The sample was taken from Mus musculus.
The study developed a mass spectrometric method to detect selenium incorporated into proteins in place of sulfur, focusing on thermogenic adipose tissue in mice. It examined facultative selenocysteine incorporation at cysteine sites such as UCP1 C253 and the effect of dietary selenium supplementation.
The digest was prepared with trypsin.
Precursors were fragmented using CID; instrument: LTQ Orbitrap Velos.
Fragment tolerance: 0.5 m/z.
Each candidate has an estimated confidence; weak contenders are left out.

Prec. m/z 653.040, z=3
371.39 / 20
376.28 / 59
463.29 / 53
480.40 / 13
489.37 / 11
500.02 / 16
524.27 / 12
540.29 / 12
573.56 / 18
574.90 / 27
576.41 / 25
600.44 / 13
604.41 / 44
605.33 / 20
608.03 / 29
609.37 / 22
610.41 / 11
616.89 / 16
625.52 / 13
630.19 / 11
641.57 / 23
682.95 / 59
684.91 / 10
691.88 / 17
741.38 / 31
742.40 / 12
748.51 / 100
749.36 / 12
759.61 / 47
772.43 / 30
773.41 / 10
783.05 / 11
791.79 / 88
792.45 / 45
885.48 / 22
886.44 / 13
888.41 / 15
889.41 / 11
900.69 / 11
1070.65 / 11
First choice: [TMT6plex]-NSVLEIIAFHC[Nethylmaleimide]K[TMT6plex], firm, 99%
Modified residues: a TMT 6/10/11-plex tag on the N-terminus, N-ethylmaleimide on C11 and a TMT 6/10/11-plex tag on K12; Monoisotopic mass: 1956.0908 Da; Matched intensity: 38%; Taxon: Mus musculus
Assignments:
* 791.79 = b11^2
* 376.28 = y1
* 604.41 = y2
* 741.38 = y3
* 772.43 = b5
* 885.48 = b6
* 605.33 = y2 13C
* 371.39 = y3^2
* 500.02 = b7^2
* 888.41 = y4
* 886.44 = b6 13C
* 480.40 = y5^2
* 742.40 = y3 13C
* 773.41 = b5 13C